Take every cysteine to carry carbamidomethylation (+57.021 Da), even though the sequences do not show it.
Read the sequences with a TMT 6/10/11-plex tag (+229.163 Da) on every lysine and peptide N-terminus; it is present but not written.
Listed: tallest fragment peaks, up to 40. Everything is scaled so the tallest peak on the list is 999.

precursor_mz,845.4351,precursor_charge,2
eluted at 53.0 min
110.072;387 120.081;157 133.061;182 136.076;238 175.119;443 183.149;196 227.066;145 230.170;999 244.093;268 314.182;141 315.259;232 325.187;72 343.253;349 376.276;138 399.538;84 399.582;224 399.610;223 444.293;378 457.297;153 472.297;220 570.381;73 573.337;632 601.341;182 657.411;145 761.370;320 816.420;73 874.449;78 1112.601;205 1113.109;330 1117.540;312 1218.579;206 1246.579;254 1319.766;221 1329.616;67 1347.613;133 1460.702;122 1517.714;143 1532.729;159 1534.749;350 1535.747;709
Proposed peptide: LEECIQDELGVR - 0.99
Chemical formula: C68[13C]4H121N18[15N]O25S; Precursor error: -2.9 ppm; Explained intensity: 53%; Bonds covered: 8 of 11; Species: Rattus norvegicus; Precursor neutral mass: 1688.856 Da
Fragment ions: whole tag 230.170, y5 573.337, y1 175.119, y4 444.293, b1 343.253, b4 761.370, b7 1117.540, internal QD 244.093, b8 1246.579, a1 315.259, b2 472.297, y10 1218.579, b3 601.341, y3-NH3 314.182, y11 1347.613, b5 874.449, y7 816.420, y11-H2O 1329.616

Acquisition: The sample analysed here came from Rattus norvegicus. Proteolytic enzyme: trypsin. Instrument: Q Exactive, HCD.